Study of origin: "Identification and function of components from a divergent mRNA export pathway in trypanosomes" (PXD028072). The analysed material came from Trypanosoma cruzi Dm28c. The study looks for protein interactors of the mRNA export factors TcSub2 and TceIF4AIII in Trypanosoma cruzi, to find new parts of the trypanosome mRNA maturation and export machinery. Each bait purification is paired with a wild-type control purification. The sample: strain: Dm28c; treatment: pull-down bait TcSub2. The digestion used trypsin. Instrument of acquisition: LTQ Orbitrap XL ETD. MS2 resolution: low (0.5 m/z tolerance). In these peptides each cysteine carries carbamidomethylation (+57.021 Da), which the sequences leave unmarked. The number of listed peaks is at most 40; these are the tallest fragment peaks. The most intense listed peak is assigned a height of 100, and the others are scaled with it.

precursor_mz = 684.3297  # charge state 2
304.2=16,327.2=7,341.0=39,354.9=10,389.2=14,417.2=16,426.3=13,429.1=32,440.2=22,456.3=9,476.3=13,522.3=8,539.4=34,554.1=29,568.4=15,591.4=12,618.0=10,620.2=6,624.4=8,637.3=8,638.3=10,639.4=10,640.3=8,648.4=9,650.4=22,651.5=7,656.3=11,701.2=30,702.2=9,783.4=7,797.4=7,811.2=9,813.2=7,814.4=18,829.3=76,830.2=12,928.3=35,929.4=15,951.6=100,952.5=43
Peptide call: INLVVQFDM[Oxidation]ASD [99%]
PTMs: oxidation on M9
Chemical formula: C59H94N14O21S
Calculated monoisotopic mass: 1366.6439 Da
Cleavages seen: 5 of 11
Protein: RNA helicase (TCDM_04204, V5B1V6)
Neutral mass: 1366.645 Da
Termini: one end was not made by the enzyme
Residues whose order the peaks leave open: I1-L3, D8-D12
Fragment annotation: 341.0 -> b3, 440.2 -> b4, 522.3 -> b5-NH3, 539.4 -> b5, 554.1 -> y5, 650.4 -> b6-NH3, 651.5 -> b6-NH3 isotope, 701.2 -> y6, 702.2 -> y6 isotope, 797.4 -> b7-NH3, 811.2 -> y7-H2O, 814.4 -> b7, 829.3 -> y7, 830.2 -> y7 isotope, 928.3 -> y8